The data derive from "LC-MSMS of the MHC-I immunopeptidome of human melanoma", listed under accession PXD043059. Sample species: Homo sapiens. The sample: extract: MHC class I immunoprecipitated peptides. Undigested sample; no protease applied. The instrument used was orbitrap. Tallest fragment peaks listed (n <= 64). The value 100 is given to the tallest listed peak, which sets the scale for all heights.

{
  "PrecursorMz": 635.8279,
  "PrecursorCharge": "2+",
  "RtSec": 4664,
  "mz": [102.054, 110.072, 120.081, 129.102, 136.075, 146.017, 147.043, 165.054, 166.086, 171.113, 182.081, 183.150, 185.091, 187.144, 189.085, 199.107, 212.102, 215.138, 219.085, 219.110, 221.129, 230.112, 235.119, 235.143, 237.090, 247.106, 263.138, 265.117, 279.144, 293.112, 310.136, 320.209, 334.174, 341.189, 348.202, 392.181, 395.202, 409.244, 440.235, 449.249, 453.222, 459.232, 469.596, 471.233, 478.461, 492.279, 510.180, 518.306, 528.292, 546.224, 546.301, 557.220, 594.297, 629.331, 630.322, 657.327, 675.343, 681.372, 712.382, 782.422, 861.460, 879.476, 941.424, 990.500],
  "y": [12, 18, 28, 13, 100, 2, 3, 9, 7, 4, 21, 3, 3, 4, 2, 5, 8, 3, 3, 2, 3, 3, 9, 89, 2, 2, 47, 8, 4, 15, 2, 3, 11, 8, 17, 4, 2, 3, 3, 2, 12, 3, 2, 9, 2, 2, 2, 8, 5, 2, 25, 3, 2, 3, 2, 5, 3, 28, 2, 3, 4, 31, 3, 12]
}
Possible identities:
- VYEPTPIHPAF (high)
PTMs: none
Error: +1.5 ppm
Backbone bonds with an ion: 7 of 10
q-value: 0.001
Protein match: Hematopoietically-expressed homeobox protein HHEX (HHEX, Q03014)
Protein's organism: Homo sapiens
Peak annotations: E immonium at 102.054, H immonium at 110.072, F immonium at 120.081, Y immonium at 136.075, y1 at 166.086, int PT-CO at 171.113, int PT at 199.107, y2-H2O at 219.110, int HP at 235.119, a2 at 235.143, b2 at 263.138, int YE-CO at 265.117, int YE at 293.112, y3 at 334.174, y6++ at 341.189, int PIH at 348.202, b3 at 392.181, int PTPI at 409.244, y8++ at 440.235, int TPIH at 449.249, y4-H2O at 453.222, y4 at 471.233, int PTPIH at 546.301, y6 at 681.372, y7 at 782.422, y8-H2O at 861.460, y8 at 879.476, y9-H2O at 990.500